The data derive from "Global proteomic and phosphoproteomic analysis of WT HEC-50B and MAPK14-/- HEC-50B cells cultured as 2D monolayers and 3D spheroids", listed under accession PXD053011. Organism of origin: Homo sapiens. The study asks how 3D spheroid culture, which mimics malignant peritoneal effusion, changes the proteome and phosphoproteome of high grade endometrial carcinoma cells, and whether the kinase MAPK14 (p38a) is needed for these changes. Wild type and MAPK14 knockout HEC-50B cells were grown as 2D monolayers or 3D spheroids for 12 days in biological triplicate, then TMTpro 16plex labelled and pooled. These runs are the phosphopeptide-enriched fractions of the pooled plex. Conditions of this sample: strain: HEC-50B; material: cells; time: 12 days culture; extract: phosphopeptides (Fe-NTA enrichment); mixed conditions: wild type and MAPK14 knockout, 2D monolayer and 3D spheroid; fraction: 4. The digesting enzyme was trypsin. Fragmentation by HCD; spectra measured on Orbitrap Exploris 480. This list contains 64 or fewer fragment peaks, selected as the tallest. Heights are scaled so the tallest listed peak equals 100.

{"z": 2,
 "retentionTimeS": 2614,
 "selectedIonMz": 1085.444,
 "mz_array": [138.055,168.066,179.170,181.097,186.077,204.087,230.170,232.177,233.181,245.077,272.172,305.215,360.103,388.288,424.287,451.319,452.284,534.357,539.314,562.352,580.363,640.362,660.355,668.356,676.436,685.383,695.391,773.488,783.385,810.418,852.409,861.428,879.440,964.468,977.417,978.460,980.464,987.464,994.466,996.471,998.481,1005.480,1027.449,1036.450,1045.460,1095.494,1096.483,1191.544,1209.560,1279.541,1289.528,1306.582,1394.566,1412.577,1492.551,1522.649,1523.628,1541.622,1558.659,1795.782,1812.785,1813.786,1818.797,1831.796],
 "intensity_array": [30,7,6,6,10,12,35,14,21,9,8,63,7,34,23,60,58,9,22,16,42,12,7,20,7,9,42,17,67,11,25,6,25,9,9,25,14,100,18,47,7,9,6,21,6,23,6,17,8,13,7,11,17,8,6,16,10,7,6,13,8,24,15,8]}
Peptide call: [TMTpro]-FSEDS[Phospho]QDS[Phospho]DDEK[TMTpro]
Probability: 99%
Other contenders: none close
Formula: C71[13C]14H132N16[15N]4O41P2
Matched intensity: 48%
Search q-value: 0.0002
Source protein: Isoform 4 of Prostaglandin E synthase 3 (PTGES3, Q15185-4)
Protein positions: 123-134
Order not fixed by the main ion series: S5-D7
Marked peaks: int ED = 245.077, intact tag = 305.215, int DDE = 360.103, a1 = 424.287, y1 = 451.319, b1 = 452.284, b2 = 539.314, y2-18 = 562.352, y2 = 580.363, a3 = 640.362, b3 = 668.356, y3 = 695.391, b4 = 783.385, y4 = 810.418, b5-98 = 852.409, y5-98 = 879.440, y5 = 977.417, b6-98 = 980.464, y6-98 = 994.466, p-98^2 = 1036.450, b7-98 = 1095.494, y8-98 = 1289.528, b10-98 = 1492.551